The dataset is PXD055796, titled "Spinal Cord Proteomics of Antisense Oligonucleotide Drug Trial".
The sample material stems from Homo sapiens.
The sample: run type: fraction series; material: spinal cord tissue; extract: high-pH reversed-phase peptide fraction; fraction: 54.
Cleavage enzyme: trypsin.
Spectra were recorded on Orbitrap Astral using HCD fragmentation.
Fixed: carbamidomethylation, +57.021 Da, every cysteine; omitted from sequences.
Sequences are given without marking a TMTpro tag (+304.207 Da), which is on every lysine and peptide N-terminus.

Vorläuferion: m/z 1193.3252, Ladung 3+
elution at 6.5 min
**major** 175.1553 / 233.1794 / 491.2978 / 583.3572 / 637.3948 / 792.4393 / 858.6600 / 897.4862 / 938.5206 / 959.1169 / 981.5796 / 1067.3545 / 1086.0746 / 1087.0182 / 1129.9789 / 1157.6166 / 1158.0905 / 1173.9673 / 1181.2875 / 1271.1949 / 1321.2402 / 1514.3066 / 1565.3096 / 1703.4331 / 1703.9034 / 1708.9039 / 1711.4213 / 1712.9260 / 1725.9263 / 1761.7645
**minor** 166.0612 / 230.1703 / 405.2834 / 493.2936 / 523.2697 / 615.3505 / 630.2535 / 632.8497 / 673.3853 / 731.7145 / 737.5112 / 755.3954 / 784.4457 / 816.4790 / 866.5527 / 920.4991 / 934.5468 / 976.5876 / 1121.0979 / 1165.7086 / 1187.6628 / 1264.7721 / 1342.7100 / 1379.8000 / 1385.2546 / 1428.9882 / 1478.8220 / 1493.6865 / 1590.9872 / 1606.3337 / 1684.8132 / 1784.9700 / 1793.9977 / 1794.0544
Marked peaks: 938.5206 = y5 | 1784.9700 = y10 | 1157.6166 = y15++ | 737.5112 = b1 | 866.5527 = b2 | 981.5796 = b3 | 491.2978 = b3++ | 1165.7086 = b5 | 583.3572 = b5++ | 1264.7721 = b6 | 1379.8000 = b7 | 1793.9977 = b11 | 897.4862 = b11++ | 1271.1949 = b15++ | 1385.2546 = b17++ | 792.4393 = y4-NH3 | 920.4991 = y5-H2O | 1187.6628 = parent-NH3+++
Putative peptide: KEDIAVN[Deamidated]GEVEGKEEVEQETK
P(correct): 98%
Formula: C130[13C]28H261N29[15N]8O54 | Error: +0.6 ppm | Explained intensity: 29% | Backbone bonds with an ion: 10 of 20 | Organism: Homo sapiens | Measured neutral mass: 3576.954 Da | Stretches of unproven order: I4-A5, G8-E11, G12-E15, Q18-K21